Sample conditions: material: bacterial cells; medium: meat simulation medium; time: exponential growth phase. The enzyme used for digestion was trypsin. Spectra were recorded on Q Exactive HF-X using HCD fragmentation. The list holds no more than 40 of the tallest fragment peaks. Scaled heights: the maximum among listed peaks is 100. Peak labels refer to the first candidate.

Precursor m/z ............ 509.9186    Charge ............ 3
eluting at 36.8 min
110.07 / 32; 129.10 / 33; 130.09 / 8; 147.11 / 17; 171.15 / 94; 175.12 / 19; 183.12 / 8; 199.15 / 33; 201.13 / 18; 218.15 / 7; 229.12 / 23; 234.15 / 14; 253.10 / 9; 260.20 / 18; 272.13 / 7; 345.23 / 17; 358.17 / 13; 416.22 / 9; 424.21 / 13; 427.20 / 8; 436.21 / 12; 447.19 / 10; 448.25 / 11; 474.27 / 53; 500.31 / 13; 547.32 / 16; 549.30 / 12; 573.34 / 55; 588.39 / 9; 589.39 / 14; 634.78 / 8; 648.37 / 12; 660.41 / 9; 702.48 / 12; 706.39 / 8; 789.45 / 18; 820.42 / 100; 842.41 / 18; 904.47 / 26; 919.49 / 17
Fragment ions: 147.11 is y1 +K, 260.20 is y2 +L, 706.39 is y6, 253.10 is b2 +HD, 634.78 is b11++, 129.10 is y1-H2O, 130.09 is y1-NH3, 110.07 is Imm-H
Shortlist:
* HDFVEGHPYADLK | 90%
PTMs: none; Theoretical neutral mass: 1526.7154 Da; Residues the ladder does not order: H1-D2, F3-H7, P8-D11
Apparently also in the isolation window: VVGDVLSDSK/2 at m/z 509.78, with 199.15 is b2, 234.15 is y2, 436.21 is y4, 549.30 is y5, 648.37 is y6, 820.42 is y8, 919.49 is y9